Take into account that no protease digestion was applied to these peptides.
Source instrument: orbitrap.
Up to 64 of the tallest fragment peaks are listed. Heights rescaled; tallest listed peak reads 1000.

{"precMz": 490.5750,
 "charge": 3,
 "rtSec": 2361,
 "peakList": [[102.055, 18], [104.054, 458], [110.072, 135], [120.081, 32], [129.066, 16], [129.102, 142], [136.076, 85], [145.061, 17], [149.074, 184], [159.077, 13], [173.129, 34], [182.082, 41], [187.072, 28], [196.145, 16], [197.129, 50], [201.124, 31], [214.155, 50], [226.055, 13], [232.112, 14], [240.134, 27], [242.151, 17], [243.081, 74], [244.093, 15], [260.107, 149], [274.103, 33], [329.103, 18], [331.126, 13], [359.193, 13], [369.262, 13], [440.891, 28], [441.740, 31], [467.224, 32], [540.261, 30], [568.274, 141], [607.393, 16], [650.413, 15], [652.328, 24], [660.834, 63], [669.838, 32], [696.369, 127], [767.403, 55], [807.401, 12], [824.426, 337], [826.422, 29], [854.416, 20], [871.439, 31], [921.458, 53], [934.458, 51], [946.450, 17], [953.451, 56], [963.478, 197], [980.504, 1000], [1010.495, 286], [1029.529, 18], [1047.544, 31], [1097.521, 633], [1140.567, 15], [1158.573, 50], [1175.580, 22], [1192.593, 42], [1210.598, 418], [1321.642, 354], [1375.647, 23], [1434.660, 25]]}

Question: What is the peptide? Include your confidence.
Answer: MQLSGEGAKTREY
How sure: confident, 99%
Lower-ranked matches: none close

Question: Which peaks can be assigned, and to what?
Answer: 182.082 y_1 +Y | 467.224 y_3 +RE | 568.274 y_4 +T | 696.369 y_5 +K | 767.403 y_6 +A | 824.426 y_7 +G | 1010.495 y_9 +GE | 1097.521 y_10 +S | 1210.598 y_11 +L | 669.838 y_12^2 +Q | 260.107 b_2 +MQ | 807.401 y_7-NH3 | 540.261 y_10-H2O^2 | 1192.593 y_11-H2O | 1321.642 y_12-NH3 | 660.834 y_12-H2O^2 | 243.081 b_2-NH3 | 232.112 a_2 | 129.066 internal-GA | 145.061 internal-SG | 159.077 internal-GE-CO | 173.129 internal-LS-CO | 187.072 internal-GE | 201.124 internal-LS | 214.155 internal-QL-CO | 242.151 internal-QL | 244.093 internal-GEG | 274.103 internal-SGE | 331.126 internal-SGEG | 102.055 imm. E | 104.054 imm. M | 136.076 imm. Y

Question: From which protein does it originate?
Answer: Mitochondrial 2-oxoglutarate/malate carrier protein (SLC25A11, Q02978), residues 49 to 61.